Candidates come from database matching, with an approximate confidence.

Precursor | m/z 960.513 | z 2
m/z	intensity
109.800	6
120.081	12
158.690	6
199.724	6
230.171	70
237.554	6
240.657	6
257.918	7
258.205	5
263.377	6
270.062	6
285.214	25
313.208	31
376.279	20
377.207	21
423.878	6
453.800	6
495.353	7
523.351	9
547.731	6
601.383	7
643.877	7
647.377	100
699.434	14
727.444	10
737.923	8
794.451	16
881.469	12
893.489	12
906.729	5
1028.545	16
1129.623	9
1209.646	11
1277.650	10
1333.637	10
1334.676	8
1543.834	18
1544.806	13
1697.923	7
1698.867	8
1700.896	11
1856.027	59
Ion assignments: {"120.08": "imm(F)", "230.17": "tag ion", "376.28": "y1", "377.21": "b1", "647.38": "y3", "794.45": "y4", "881.47": "y5", "1028.55": "y6", "1543.83": "y11"}
Match: (tmt)-M(ox)PLGFTFSFPC(pam)K(tmt)
Conf.: secure
Competing matches: -
Chemical formula: C85[13C]8H140N16[15N]2O21S2
Theoretical neutral mass: 1919.0091 Da
Matched intensity: 45%
Cleavages seen: 6 of 11
From protein: Hexokinase-1 (Hk1, P17710)
Position in protein: 652-663
Organism: Mus musculus
Observed mass: 1919.011 Da

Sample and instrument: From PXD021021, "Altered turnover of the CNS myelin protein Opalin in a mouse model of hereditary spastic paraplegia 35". Biological source: Mus musculus. The sample: material: brain myelin; mixed conditions: wild type and FA2H knockout at 6, 13 and 17 months. Digestion: trypsin. The peptides were measured on LTQ Orbitrap Velos. The software merged each recognised isotope cluster into one peak at charge 1.